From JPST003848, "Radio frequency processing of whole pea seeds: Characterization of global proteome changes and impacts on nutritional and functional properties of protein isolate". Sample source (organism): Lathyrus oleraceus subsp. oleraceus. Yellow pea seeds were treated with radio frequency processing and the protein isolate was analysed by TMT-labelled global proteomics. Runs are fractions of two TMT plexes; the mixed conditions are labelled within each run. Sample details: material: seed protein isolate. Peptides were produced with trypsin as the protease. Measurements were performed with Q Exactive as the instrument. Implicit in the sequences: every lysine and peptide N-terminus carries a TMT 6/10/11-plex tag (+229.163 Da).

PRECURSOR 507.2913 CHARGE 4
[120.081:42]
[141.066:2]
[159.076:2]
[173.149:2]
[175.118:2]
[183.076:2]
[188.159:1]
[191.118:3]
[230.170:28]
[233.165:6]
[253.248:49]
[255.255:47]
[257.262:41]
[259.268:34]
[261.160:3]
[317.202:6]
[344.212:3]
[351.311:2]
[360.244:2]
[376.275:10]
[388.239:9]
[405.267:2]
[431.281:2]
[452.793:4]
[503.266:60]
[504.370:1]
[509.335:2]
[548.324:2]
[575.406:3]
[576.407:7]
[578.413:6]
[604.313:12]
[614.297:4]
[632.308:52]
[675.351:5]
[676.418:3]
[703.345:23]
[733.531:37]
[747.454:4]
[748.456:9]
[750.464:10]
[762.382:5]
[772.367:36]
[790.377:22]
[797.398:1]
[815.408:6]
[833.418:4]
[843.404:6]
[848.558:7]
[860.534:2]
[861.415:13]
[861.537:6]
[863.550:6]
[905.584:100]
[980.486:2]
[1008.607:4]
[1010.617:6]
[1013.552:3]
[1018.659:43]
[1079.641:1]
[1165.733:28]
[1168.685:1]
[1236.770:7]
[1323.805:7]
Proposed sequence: SADEASAFIGDKK [99%]
Modified residues: only the fixed ones
Calculated mass: 2025.1351 Da
Precursor mass error: +0.5 ppm
Matched intensity: 68%
Source protein: Protein disulfide-isomerase (KIW84_052612, A0A9D4WP68)
Position in protein: 150-162
Taxon: Pisum sativum
Neutral mass: 2025.136 Da
Residues the ladder does not order: none
Fragment ions:
120.081 → F immonium
141.066 → AS-H2O internal
159.076 → AS internal
230.170 → cleaved tag
233.165 → FI-CO internal
261.160 → FI internal
317.202 → b1
360.244 → a2
376.275 → y1
388.239 → b2
503.266 → b3
604.313 → a4
614.297 → b4-H2O
632.308 → b4
675.351 → a5
703.345 → b5
733.531 → y2
762.382 → a6
772.367 → b6-H2O
790.377 → b6
833.418 → a7
843.404 → b7-H2O
848.558 → y3
861.415 → b7
905.584 → y4
1018.659 → y5
1165.733 → y6
1236.770 → y7
1323.805 → y8